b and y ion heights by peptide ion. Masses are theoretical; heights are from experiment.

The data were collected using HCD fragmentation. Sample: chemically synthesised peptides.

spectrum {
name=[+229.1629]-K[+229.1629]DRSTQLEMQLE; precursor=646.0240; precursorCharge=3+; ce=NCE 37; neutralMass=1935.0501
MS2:
148.0604:0.24 (y1) / 261.1445:0.14 (y2) / 294.2177:0.02 (b1 2+) / 351.7312:0.04 (b2 2+) / 429.7817:0.03 (b3 2+) /
523.8216:0.03 (b5 2+) / 587.4281:0.02 (b1) / 587.8508:0.20 (b6 2+) / 644.3929:0.17 (b7 2+) / 702.4550:0.05 (b2) /
708.9142:1.00 (b8 2+) / 774.4344:0.28 (b9 2+) / 838.4637:0.23 (b10 2+) / 1416.8210:0.01 (b8)
}

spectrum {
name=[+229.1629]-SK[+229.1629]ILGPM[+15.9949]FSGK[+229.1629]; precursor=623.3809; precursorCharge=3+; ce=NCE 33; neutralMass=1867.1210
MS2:
317.2022:0.05 (b1) / 337.7337:0.13 (b2 2+) / 376.2757:0.07 (y1) / 394.2757:0.43 (b3 2+) / 407.7202:0.03 (y5 2+) /
433.2972:0.36 (y2) / 450.8178:1.00 (b4 2+) / 456.2466:0.28 (y6 2+) / 479.3285:0.66 (b5 2+) / 484.7573:0.09 (y7 2+) /
520.3292:0.52 (y3) / 527.8549:0.10 (b6 2+) / 541.2993:0.04 (y8 2+) / 601.3726:0.57 (b7 2+) / 667.3976:0.49 (y4) /
674.4601:0.07 (b2) / 674.9068:0.14 (b8 2+) / 718.4228:0.09 (b9 2+) / 776.4703:0.03 (y10 2+) / 787.5442:0.13 (b3) /
814.4330:0.06 (y5) / 900.6282:0.18 (b4) / 911.4858:0.07 (y6) / 957.6497:0.23 (b5) / 968.5073:0.15 (y7) /
1081.5913:0.04 (y8)
}

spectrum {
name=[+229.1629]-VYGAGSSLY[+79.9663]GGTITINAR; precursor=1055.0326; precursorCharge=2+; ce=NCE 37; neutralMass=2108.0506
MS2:
175.1190:0.34 (y1) / 246.1561:0.14 (y2) / 329.2386:1.00 (b1) / 360.1990:0.22 (y3) / 473.2831:0.11 (y4) /
492.3019:0.43 (b2) / 549.3234:0.37 (b3) / 574.3307:0.23 (y5) / 620.3605:0.27 (b4) / 677.3820:0.20 (b5) /
687.4148:0.08 (y6) / 764.4140:0.16 (b6) / 788.4625:0.05 (y7) / 845.4839:0.06 (y8) / 851.4460:0.18 (b7) /
902.5054:0.16 (y9) / 964.5301:0.15 (b8) / 1145.5350:0.08 (y10) / 1207.5598:0.06 (b9) / 1258.6191:0.04 (y11) /
1264.5812:0.03 (b10) / 1321.6027:0.04 (b11) / 1345.6511:0.05 (y12) / 1432.6832:0.05 (y13) / 1489.7046:0.10 (y14) /
1560.7418:0.04 (y15) / 1617.7632:0.08 (y16) / 1780.8265:0.10 (y17) / 1934.9462:0.02 (b17)
}

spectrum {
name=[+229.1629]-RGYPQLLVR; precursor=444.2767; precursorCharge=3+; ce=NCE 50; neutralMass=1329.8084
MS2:
175.1190:1.00 (y1) / 193.6393:0.40 (b1 2+) / 194.1394:0.05 (y3 2+) / 222.1500:0.22 (b2 2+) / 274.1874:0.17 (y2) /
303.6817:0.23 (b3 2+) / 352.2081:0.23 (b4 2+) / 386.2713:0.11 (b1) / 387.2714:0.19 (y3) / 416.2374:0.27 (b5 2+) /
443.2928:0.09 (b2) / 500.3555:0.17 (y4) / 606.3561:0.08 (b3) / 628.4141:0.07 (y5) / 703.4089:0.06 (b4) /
725.4669:0.07 (y6) / 831.4675:0.09 (b5) / 945.5516:0.02 (y8)
}

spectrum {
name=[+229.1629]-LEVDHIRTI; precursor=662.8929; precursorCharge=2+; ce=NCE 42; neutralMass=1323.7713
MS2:
233.1496:0.04 (y2) / 343.2543:0.20 (b1) / 389.2507:0.12 (y3) / 412.2292:0.29 (b5 2+) / 468.7712:0.03 (b6 2+) /
472.2969:0.29 (b2) / 502.3347:0.05 (y4) / 546.8218:0.07 (b7 2+) / 571.3653:0.11 (b3) / 597.3456:0.03 (b8 2+) /
639.3937:0.75 (y5) / 686.3922:1.00 (b4) / 754.4206:0.05 (y6) / 823.4511:0.17 (b5) / 853.4890:0.06 (y7) /
936.5352:0.03 (b6) / 982.5316:0.07 (y8)
}

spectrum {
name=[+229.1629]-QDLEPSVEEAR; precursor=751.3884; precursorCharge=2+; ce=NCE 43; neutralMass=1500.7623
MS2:
175.1190:0.61 (y1) / 246.1561:0.70 (y2) / 358.2288:0.26 (b1) / 375.1987:0.22 (y3) / 473.2557:1.00 (b2) /
504.2412:0.06 (y4) / 586.3398:0.31 (b3) / 603.3097:0.04 (y5) / 690.3417:0.04 (y6) / 715.3824:0.61 (b4) /
787.3945:0.55 (y7) / 812.4351:0.04 (b5) / 899.4672:0.12 (b6) / 916.4371:0.03 (y8) / 998.5356:0.03 (b7) /
1029.5211:0.22 (y9) / 1127.5781:0.04 (b8) / 1144.5481:0.05 (y10)
}

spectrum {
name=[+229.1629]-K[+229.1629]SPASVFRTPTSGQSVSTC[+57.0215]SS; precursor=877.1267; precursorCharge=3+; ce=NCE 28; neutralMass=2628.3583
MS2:
193.0819:0.14 (y2) / 353.1125:0.55 (y3) / 454.1602:0.18 (y4) / 465.2946:0.07 (b5 2+) / 514.8289:0.07 (b6 2+) /
541.1923:0.26 (y5) / 587.4281:0.05 (b1) / 588.3631:0.07 (b7 2+) / 640.2607:0.06 (y6) / 666.4136:0.08 (b8 2+) /
716.9374:0.16 (b9 2+) / 727.2927:0.05 (y7) / 815.9877:0.15 (b11 2+) / 888.0144:0.09 (b13 2+) / 952.0437:0.46 (b14 2+) /
995.5598:0.53 (b15 2+) / 1045.0940:1.00 (b16 2+) / 1088.6100:0.52 (b17 2+) / 1139.1338:0.41 (b18 2+) / 1219.1492:0.12 (b19 2+)
}

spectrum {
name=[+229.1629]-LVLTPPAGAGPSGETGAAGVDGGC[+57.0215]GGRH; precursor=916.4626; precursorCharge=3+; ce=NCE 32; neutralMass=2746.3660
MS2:
156.0768:0.06 (y1) / 343.2543:0.12 (b1) / 350.6508:0.03 (y7 2+) / 408.1643:0.06 (y8 2+) / 442.3227:0.12 (b2) /
486.2092:0.03 (y10 2+) / 521.7278:0.04 (y11 2+) / 555.4067:0.23 (b3) / 586.2515:0.03 (y5) / 636.2809:0.06 (y14 2+) /
643.2729:0.03 (y6) / 656.4544:1.00 (b4) / 700.2944:0.44 (y7) / 729.3129:0.06 (y16 2+) / 815.3213:0.40 (y8) /
821.3553:0.20 (y18 2+) / 849.8661:0.14 (y19 2+) / 913.8954:0.06 (y21 2+) / 914.3897:0.09 (y9) / 921.5970:0.14 (b7) /
971.4112:0.32 (y10) / 978.6185:0.10 (b8) / 1042.4482:0.24 (y11) / 1046.4667:0.14 (y24 2+) / 1049.6556:0.33 (b9) /
1106.6771:0.32 (b10) / 1113.4855:0.08 (y12) / 1170.5068:0.19 (y13) / 1271.5546:0.19 (y14) / 1296.6555:0.05 (b27 2+) /
1400.5972:0.04 (y15) / 1457.6187:0.06 (y16) / 1476.8259:0.04 (b14) / 1544.6506:0.06 (y17) / 1641.7034:0.07 (y18) /
1698.7249:0.03 (y19)
}

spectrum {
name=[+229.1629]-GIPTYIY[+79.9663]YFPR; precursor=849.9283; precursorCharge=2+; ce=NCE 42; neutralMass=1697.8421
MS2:
175.1190:0.19 (y1) / 272.1717:0.34 (y2) / 287.1917:1.00 (b1) / 400.2757:0.43 (b2) / 419.2401:0.08 (y3) /
497.3285:0.01 (b3) / 582.3035:0.05 (y4) / 598.3762:0.10 (b4) / 761.4395:0.16 (b5) / 825.3331:0.03 (y5) /
874.5236:0.07 (b6) / 938.4172:0.03 (y6) / 1101.4805:0.03 (y7) / 1117.5532:0.02 (b7) / 1202.5282:0.02 (y8) /
1299.5809:0.09 (y9)
}

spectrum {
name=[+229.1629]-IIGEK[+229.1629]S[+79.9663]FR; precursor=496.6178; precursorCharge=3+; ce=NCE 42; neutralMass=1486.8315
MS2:
175.1190:0.90 (y1) / 322.1874:0.39 (y2) / 343.2543:1.00 (b1) / 456.3383:0.34 (b2) / 500.3338:0.20 (b5 2+) /
513.3598:0.36 (b3) / 642.4024:0.19 (b4)
}

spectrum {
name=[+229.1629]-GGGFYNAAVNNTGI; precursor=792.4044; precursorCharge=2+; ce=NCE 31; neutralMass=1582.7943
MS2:
132.1019:0.04 (y1) / 189.1234:0.05 (y2) / 290.1711:0.13 (y3) / 344.2131:0.02 (b2) / 401.2346:0.03 (b3) /
404.2140:0.05 (y4) / 518.2569:0.08 (y5) / 548.3030:0.26 (b4) / 711.3663:0.24 (b5) / 825.4092:0.41 (b6) /
896.4464:0.54 (b7) / 967.4835:1.00 (b8) / 1066.5519:0.73 (b9) / 1180.5948:0.24 (b10) / 1294.6378:0.08 (b11)
}